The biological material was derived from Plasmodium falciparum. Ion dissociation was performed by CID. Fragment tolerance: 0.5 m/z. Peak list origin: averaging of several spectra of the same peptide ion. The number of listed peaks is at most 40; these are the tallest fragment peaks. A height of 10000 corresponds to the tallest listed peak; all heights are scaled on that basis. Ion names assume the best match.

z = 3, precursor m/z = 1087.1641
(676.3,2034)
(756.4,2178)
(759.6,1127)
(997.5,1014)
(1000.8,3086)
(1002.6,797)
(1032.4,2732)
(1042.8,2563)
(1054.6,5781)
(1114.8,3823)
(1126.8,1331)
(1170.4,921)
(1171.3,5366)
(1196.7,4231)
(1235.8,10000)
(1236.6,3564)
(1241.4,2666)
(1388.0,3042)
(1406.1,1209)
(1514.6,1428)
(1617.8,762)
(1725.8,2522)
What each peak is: y6 676.3, b15-H3PO4++ 759.6, b19++ or b20-H3PO4++ 1000.8, y9 1032.4, parent-H3PO4+++ 1054.6, b21++ 1114.8, b22++ 1171.3, b23++ 1235.8, b26++ 1406.1, y16-H2O 1725.8
Best match: S[Phospho]PSDVKPLPSPDTDVPLSSVEIENPETSDQ, very low; else SPSDVKPLPS[Phospho]PDTDVPLSSVEIENPETSDQ, very low; else SPSDVKPLPSPDTDVPLSS[Phospho]VEIENPETSDQ, very low